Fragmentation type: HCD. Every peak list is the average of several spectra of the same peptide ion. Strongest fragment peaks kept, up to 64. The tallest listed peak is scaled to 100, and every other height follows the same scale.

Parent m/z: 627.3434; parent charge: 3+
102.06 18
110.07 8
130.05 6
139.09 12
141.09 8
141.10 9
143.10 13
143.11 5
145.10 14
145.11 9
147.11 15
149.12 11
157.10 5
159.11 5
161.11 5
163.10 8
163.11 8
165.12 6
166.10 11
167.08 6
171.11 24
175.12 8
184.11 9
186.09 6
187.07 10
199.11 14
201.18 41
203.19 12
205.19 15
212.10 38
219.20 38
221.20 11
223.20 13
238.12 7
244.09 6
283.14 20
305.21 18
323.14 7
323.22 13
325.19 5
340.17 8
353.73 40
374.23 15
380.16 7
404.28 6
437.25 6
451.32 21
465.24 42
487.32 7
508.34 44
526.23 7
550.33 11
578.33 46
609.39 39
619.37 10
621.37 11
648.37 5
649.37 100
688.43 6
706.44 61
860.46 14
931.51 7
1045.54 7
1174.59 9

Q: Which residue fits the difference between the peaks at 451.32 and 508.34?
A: A residue mass of 57.02, that of glycine (G), matches the observed gap of 57.02.

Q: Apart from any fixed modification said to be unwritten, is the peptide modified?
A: Yes, it has an iTRAQ 8-plex tag on the N-terminus, carbamidomethylation on C1 and an iTRAQ 8-plex tag on K13.

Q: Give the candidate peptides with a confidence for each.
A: (itraq8)-C(cam)LAPNAGGEPTGK(itraq8)
Probability: 0.99

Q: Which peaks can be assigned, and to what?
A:
- 649.37: b3
- 706.44: y4
- 578.33: b2
- 508.34: y2
- 465.24: b1
- 353.73: y4^2+
- 609.39: y3
- 212.10: int(PN)
- 171.11: int(PT-CO)
- 451.32: y1
- 283.14: int(APN)
- 102.06: imm E
- 305.21: intact tag
- 860.46: b5
- 199.11: int(PT)
- 621.37: a3
- 550.33: a2
- 187.07: int(GE)
- 1174.59: b9
- 184.11: int(PN-CO)
- 340.17: int(PNAG)
- 931.51: b6
- 1045.54: b8
- 526.23: int(PNAGGE)
- 186.09: int(NA)
- 244.09: int(GGE)
- 437.25: a1
- 688.43: y4-H2O

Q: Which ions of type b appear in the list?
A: b1, b2, b3, b5, b6, b8 and b9.

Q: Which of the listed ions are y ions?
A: y1, y2, y3 and y4.

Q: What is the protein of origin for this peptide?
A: Superoxide dismutase [Fe] (sodB, P0AGD3), residues 80 to 92.

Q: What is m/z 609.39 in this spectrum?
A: At m/z 609.39 the ion is y3, which denotes the last 3 residues (TGK), charge 1+.